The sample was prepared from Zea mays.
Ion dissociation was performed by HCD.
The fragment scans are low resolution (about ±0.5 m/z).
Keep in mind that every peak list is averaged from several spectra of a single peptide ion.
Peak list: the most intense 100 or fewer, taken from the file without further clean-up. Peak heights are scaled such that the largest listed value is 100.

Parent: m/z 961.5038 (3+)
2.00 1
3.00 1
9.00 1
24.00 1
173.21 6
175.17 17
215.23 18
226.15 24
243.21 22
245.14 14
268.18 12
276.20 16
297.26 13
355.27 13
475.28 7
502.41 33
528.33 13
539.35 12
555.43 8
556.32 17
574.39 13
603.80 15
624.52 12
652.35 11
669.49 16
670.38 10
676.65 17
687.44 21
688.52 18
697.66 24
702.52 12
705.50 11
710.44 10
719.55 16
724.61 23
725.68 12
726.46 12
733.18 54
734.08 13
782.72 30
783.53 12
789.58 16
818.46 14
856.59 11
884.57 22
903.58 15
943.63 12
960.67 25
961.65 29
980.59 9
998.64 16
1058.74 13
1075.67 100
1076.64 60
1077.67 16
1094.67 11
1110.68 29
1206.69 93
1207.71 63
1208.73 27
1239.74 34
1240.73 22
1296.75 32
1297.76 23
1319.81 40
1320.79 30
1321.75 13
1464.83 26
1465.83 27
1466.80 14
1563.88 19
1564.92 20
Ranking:
1. LENLGYGHLLEGPAVIMN[Deamidated]GNSTVIIEK (90%)
2. LENLGYGHLLEGPAVIMNGN[Deamidated]STVIIEK (5%)
The peaks do not settle the modification site.
Elemental formula: C128H208N32O41S
Calculated monoisotopic mass: 2881.4895 Da
Residues the ladder does not order: L1-E2, N3-H8, N18-G19, T22-V23, E26-K27
Peaks accounted for, taking the likeliest candidate: y10+ 1075.67; y11+ 1206.69; y11+ 13C 1207.71; y10+ 13C 1076.64; b14++ 733.18; y12+ 1319.81; b11+ 1239.74; y4+ 502.41; b12+ 1296.75; b15++ 782.72; b10+ 1110.68; b14+ 13C 1465.83; b14+ 1464.83; b13++ 697.66; b12+ 13C 1297.76; b11+ 13C 1240.73; b2+ 243.21; b8+ 884.57; b15+ 13C 1564.92; b15+ 1563.88; a2+ 215.23; y7+ 789.58; y2+ 276.20; y8+ 903.58; y6+ 702.52; y18++ or y9-NH3+ 943.63; b9-NH3+ 980.59; b10++ 555.43